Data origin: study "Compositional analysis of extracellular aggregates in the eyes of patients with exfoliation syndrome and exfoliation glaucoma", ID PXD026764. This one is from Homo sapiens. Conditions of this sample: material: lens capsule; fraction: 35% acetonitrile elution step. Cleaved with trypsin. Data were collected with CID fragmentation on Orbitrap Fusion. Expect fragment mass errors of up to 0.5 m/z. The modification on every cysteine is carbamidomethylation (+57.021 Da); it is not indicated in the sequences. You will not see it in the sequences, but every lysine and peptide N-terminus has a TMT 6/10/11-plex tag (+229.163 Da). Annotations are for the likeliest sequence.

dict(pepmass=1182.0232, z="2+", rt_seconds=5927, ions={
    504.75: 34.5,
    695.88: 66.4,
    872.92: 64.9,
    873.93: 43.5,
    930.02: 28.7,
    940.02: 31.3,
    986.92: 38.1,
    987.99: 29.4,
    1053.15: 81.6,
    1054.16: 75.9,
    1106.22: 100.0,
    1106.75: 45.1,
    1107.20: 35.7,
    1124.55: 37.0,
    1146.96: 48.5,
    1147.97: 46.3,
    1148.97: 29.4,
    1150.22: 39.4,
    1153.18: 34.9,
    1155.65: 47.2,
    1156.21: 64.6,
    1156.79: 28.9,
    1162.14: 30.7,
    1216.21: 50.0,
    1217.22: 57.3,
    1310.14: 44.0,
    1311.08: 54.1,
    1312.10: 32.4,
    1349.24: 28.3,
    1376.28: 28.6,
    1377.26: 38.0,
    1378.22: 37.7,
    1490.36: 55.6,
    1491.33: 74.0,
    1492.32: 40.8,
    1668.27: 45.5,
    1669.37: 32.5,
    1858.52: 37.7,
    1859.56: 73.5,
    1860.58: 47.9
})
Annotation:
ion	m/z
y(3) +CYY	504.75
y(7)	872.92
y(8) +N	986.92
y(9) +C	1146.96
y(10) +Y	1310.14
b(4)	695.88
b(6) +PF	940.02
b(7) +L	1053.15
b(8) +Y	1216.21
b(9) +C	1376.28
b(10) +N	1490.36
b(14)	1858.52
y(7) isotope	873.93
y(8) isotope	987.99
Best hit: FSTMPFLYCNPGDVCYY, fair
Neutral mass: 2362.032 Da